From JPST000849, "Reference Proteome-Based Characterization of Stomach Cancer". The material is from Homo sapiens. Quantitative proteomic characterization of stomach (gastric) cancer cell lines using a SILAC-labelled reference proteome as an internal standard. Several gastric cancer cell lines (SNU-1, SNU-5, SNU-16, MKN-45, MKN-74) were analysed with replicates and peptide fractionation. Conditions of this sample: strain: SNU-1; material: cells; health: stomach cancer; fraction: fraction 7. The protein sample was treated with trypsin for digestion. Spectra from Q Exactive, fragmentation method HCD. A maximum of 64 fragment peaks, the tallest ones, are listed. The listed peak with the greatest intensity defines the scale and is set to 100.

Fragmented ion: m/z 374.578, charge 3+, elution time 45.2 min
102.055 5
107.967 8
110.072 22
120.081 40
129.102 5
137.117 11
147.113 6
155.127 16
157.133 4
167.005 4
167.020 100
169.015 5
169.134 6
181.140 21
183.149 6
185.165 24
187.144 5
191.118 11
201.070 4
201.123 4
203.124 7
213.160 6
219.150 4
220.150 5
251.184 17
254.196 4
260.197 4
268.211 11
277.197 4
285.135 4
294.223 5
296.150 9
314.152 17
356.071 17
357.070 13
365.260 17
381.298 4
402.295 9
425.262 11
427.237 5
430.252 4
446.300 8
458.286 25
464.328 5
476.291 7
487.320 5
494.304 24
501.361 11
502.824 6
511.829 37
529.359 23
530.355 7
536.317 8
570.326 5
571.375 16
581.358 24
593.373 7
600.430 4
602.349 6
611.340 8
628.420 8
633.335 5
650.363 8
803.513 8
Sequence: VGR[+6.0201]PIVEALR[+6.0201]
Certainty: 99%
Also possible: -
Mods: a heavy SILAC label on R3 and a heavy SILAC label on R10; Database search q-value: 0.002; Precursor neutral mass: 1120.712 Da; Stretches of unproven order: G2-R3, P4-I5
Fragment assignments: imm. E (102.055), a2 (129.102), y1 (181.140), y2-NH3 (277.197), y2 (294.223), y3 (365.260), y4-H2O (476.291), y4 (494.304), a5 (501.361), y9-H2O++ (502.824), y9++ (511.829), b5 (529.359), y5 (593.373), a6 (600.430), b6 (628.420), y7 (803.513)